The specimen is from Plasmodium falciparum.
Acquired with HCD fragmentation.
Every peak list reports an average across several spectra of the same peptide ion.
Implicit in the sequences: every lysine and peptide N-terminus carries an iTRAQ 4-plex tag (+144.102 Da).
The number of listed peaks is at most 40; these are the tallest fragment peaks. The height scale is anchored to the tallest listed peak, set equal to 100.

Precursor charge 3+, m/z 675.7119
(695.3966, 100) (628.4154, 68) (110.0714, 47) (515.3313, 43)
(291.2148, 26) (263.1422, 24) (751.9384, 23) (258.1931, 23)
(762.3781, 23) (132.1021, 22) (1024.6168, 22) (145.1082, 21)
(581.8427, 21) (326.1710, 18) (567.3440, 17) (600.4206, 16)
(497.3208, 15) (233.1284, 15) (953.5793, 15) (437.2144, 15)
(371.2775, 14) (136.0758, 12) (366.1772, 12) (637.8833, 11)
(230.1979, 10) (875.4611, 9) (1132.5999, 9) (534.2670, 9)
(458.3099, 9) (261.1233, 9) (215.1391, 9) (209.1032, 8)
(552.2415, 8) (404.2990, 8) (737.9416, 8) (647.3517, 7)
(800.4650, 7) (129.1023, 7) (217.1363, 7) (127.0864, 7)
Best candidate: IISGLPIDAHIDLPYMI
Confidence: confident
Not ruled out: none found
Elemental formula: C92[13C]3H153N20[15N]O25S | Intensity explained: 80% | Protein's organism: Plasmodium falciparum | Residues whose order the peaks leave open: P6-D8, H10-I11
Peak identities: 110.07 is immonium H; 132.10 is y1; 136.08 is immonium Y; 145.11 is whole tag; 209.10 is internal AH; 230.20 is a1; 233.13 is internal PY-28; 258.19 is b1; 261.12 is internal PY; 263.14 is y2; 326.17 is internal PID; 366.18 is internal HID; 371.28 is b2; 437.21 is internal IDAH; 458.31 is b3; 497.32 is b4-18; 515.33 is b4; 534.27 is internal PIDAH; 600.42 is a5; 628.42 is b5; 637.88 is b11(2+); 647.35 is internal PIDAHI; 695.40 is b12(2+); 751.94 is b13(2+); 800.47 is b14(2+); 875.46 is y16-18(2+); 953.58 is b8; 1024.62 is b9